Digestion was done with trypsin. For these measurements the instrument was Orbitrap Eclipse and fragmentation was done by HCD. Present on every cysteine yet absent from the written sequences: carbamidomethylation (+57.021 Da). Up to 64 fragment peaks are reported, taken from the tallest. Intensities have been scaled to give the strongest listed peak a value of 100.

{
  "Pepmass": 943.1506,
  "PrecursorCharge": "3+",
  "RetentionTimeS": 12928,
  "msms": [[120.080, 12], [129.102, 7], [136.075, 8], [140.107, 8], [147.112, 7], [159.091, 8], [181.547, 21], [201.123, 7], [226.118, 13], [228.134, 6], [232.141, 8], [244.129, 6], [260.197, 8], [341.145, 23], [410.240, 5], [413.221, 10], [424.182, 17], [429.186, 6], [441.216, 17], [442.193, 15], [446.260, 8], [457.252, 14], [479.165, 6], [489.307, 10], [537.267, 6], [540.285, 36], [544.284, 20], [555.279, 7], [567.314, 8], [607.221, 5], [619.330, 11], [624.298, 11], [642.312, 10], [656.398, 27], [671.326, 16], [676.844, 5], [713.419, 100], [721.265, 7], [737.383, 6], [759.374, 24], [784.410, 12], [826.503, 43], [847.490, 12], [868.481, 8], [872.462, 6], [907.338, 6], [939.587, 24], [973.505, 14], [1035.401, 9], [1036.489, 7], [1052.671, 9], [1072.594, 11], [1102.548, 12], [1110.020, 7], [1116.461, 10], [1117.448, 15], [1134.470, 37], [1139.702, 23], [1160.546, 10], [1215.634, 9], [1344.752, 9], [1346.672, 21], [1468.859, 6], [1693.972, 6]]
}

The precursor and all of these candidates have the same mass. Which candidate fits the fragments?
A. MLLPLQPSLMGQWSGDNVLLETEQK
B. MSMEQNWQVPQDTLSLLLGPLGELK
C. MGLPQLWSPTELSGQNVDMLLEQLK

B fits best.

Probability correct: 99%
Fragment annotation: 129.102 -> y1-H2O, 147.112 -> y1, 159.091 -> immonium W, 201.123 -> int LS, 226.118 -> int PQ, 228.134 -> int QV, 260.197 -> y2, 341.145 -> int PQD, 429.186 -> int QNW, 442.193 -> int PQDT, 446.260 -> y4, 479.165 -> b4, 555.279 -> int PQDTL, 607.221 -> b5, 642.312 -> int PQDTLS, 656.398 -> y6, 713.419 -> y7, 721.265 -> b6, 826.503 -> y8, 847.490 -> y16^2, 907.338 -> b7, 939.587 -> y9, 1035.401 -> b8, 1052.671 -> y10, 1116.461 -> b9-H2O, 1117.448 -> b9-NH3, 1134.470 -> b9, 1139.702 -> y11, 1468.859 -> y14, 1693.972 -> y16